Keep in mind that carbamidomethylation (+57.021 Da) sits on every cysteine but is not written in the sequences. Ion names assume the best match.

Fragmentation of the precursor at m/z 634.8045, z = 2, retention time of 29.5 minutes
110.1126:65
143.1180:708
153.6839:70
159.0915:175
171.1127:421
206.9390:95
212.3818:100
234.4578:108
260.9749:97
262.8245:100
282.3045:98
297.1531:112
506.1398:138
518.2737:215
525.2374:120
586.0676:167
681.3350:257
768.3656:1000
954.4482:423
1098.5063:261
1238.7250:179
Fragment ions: a2 = 143.1180, imm(W) = 159.0915, b2 = 171.1127, b4-H2O = 297.1531, y4 = 518.2737, y5 = 681.3350, y6 = 768.3656, y7 = 954.4482, y9 = 1098.5063
Peptide: AVGSWSYSQQR
ID confidence: 0.99
Mods: none
Intensity explained: 73%
Neutral mass: 1267.594 Da
Residues whose order the peaks leave open: A1-V2, G3-S4, S8-R11

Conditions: In terms of species, the sample is from Homo sapiens. Fragmentation used: HCD.